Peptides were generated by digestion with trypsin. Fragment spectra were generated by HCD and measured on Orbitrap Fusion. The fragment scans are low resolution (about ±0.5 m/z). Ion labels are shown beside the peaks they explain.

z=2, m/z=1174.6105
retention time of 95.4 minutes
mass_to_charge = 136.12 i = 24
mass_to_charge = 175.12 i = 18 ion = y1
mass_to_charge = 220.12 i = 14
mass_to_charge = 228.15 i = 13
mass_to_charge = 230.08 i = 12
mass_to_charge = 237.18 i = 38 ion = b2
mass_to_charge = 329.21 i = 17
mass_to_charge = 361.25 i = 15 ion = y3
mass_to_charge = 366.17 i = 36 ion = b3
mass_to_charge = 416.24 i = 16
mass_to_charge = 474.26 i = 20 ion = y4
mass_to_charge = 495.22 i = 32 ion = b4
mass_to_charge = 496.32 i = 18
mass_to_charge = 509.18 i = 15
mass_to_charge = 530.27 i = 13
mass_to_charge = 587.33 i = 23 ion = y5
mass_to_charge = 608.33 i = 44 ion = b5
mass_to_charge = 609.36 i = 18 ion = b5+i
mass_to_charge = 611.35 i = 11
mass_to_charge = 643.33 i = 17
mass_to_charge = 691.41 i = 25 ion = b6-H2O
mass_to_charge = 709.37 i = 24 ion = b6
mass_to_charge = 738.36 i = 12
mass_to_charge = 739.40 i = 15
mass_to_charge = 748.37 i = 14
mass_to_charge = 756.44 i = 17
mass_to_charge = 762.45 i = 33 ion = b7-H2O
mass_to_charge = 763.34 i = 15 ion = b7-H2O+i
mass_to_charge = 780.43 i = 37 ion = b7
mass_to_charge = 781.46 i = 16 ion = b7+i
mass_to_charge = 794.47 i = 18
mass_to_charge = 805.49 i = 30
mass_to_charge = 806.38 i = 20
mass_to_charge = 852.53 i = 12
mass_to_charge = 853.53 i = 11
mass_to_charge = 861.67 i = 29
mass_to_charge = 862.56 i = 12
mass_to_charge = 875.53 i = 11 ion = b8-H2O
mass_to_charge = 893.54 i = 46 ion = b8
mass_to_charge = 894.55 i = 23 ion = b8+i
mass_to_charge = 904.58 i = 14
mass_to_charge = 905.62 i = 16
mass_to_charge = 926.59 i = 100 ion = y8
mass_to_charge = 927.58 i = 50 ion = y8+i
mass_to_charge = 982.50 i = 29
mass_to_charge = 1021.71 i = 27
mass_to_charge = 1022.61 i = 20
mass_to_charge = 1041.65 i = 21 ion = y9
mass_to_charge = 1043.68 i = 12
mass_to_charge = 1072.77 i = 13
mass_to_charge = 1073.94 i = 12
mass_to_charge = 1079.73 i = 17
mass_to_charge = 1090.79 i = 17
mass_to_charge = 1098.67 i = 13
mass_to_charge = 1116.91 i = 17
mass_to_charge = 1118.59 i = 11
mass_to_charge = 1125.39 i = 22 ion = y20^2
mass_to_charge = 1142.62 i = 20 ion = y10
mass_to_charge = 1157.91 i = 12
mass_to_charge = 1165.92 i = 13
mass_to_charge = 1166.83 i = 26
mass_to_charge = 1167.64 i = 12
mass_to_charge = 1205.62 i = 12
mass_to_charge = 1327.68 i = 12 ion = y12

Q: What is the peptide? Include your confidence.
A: VHEELTALQGQTDPLEIIADR
Posterior probability: 0.99

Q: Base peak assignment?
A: The ion y8 accounts for m/z 926.59: the last 8 residues (PLEIIADR), charge 1+.

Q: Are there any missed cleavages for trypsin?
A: No missed sites.

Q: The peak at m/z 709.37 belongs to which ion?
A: The ion observed at m/z 709.37 is b6. It represents the first 6 residues (VHEELT), charge 1+.

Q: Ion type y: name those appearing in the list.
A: y1, y3, y4, y5, y8, y9, y10, y12 and y20.